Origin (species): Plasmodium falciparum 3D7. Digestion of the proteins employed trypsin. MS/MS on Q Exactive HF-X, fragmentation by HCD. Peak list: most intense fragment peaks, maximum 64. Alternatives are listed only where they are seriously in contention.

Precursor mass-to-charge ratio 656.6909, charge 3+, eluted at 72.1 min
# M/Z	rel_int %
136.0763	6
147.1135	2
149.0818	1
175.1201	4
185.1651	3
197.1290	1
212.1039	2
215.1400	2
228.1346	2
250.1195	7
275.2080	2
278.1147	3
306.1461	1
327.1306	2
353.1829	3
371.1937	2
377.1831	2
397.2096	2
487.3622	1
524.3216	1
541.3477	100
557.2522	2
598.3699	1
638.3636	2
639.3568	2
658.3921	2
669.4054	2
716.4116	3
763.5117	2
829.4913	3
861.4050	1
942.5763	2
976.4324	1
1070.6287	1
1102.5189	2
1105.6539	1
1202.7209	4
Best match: NYVQNFPNDIYILVKK (0.99)
Mods: none | Mass error: -0.4 ppm | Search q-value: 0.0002 | Taxon: Plasmodium falciparum | Observed mass: 1967.051 Da | Residues whose order the peaks leave open: N1-Y2, Q4-F6, P7-I10, Y11-I12, L13-V14
Peak labels: 136.0763 immonium Y, 147.1135 y1+, 250.1195 a2+, 275.2080 y2+, 278.1147 b2+, 377.1831 b3+, 487.3622 y4+, 763.5117 y6+, 1202.7209 y10+